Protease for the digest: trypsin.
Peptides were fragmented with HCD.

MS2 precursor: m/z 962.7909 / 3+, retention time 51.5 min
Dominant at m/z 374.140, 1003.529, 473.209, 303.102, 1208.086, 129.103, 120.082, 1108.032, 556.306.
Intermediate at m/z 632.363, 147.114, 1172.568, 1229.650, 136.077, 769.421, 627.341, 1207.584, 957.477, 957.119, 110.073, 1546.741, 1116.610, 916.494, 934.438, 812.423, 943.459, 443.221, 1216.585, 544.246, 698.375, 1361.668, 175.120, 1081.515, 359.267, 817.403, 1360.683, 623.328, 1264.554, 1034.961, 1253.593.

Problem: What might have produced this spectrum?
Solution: [+42.0106]-MEAVAKFDFTASGEDELSFHTGDVLK, probability 0.99

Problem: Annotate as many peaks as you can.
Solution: 147.11 y1, 359.27 y3, 632.36 y6, 769.42 y7, 916.49 y8, 1003.53 y9, 1116.61 y10, 623.33 y11^2, 1360.68 y12, 1546.74 y14, 1207.58 y22^2, 303.10 b2, 374.14 b3, 473.21 b4, 544.25 b5, 934.44 b8, 1081.52 b9, 1253.59 b11, 1264.55 b23^2, 129.10 y1-H2O, 957.12 p-NH3^3, 110.07 imm H, 120.08 imm F, 1208.09 y22^2 isotope

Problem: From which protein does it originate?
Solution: GRB2-related adapter protein 2 (GRAP2, O75791), residues 1 to 26.